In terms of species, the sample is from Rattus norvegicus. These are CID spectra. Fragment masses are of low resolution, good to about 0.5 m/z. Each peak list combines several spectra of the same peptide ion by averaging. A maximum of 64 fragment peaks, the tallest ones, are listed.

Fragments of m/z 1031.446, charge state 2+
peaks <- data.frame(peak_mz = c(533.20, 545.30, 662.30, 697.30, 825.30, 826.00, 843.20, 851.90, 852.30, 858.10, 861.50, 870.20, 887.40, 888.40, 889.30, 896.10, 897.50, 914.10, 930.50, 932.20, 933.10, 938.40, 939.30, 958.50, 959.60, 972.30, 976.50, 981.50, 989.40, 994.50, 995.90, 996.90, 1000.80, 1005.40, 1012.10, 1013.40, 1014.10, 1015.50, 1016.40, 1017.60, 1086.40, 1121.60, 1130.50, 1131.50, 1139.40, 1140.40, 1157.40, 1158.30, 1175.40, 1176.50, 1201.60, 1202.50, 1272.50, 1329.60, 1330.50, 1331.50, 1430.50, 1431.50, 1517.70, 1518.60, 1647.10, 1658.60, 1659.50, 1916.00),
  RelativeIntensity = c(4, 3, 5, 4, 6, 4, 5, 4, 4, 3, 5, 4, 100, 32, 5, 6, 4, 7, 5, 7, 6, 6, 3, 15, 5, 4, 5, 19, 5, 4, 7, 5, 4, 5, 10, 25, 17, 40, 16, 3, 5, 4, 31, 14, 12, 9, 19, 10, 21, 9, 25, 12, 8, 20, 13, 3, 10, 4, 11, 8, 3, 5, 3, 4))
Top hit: GEASAESTGAADGAPQEEGEAK
Reliability: secure, 99%
Mods: none | Molecular formula: C81H128N24O39 | Protein: Brain acid soluble protein 1 (Basp1, Q05175)
What each peak is: 887.40 is y8 | 1015.50 is y10 | 888.40 is y8 13C | 1130.50 is y11 | 1201.60 is y12 | 1175.40 is b14 | 1329.60 is y14 | 1157.40 is b14-H2O | 1016.40 is y10 13C | 958.50 is y9 | 1131.50 is y11 13C | 1330.50 is y14 13C | 1202.50 is y12 13C | 1517.70 is y16 | 1158.30 is b14-H2O 13C | 1430.50 is y15 | 1176.50 is b14 13C | 1518.60 is y16 13C | 938.40 is y20++ | 959.60 is y9 13C | 861.50 is b10 | 662.30 is y6 | 1658.60 is b18 | 1086.40 is b13-H2O | 533.20 is y5 | 1431.50 is y15 13C | 545.30 is b6 | 1659.50 is b18 13C